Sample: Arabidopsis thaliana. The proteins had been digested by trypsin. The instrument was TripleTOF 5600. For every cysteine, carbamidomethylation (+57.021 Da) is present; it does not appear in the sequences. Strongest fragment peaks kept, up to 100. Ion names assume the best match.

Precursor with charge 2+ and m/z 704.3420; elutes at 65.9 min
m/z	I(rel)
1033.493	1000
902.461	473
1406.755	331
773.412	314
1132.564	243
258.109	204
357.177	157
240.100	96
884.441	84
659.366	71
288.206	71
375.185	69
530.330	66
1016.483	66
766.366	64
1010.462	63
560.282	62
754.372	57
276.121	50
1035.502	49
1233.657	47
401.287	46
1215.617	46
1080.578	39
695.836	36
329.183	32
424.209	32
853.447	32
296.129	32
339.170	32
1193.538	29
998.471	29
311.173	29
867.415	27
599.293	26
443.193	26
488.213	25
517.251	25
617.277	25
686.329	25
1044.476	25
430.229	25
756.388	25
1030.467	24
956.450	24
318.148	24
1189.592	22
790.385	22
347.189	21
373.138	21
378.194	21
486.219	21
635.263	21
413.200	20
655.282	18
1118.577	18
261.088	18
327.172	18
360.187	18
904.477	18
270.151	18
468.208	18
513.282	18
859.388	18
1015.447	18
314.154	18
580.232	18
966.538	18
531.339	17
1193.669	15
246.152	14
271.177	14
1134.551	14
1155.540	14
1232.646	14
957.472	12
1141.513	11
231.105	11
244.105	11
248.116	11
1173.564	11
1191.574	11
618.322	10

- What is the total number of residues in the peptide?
  The peptide is 12 residues long.

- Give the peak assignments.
  258.109 is b3-H2O, 261.088 is int(ME), 271.177 is y2-NH3, 276.121 is b3, 288.206 is y2, 347.189 is a4, 357.177 is b4-H2O, 375.185 is b4, 401.287 is y3, 486.219 is int(NEEI), 488.213 is b5-H2O, 517.251 is y8(2+), 530.330 is y4, 635.263 is b6, 659.366 is y5, 695.836 is precursor-NH3(2+), 756.388 is y6-NH3, 773.412 is y6, 884.441 is y7-H2O, 902.461 is y7, 1016.483 is y8-NH3, 1033.493 is y8, 1132.564 is y9, 1215.617 is y10-H2O

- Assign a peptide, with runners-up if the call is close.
  SSTVMENEEILR, 99%

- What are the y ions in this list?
  y2, y3, y4, y5, y6, y7, y8 and y9.

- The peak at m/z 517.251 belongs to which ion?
  The ion y8(2+) gives the peak at m/z 517.251; it corresponds to the last 8 residues (MENEEILR), charge 2+.

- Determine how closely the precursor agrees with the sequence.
  The theoretical m/z is 704.3428, which gives an error of -1.2 ppm.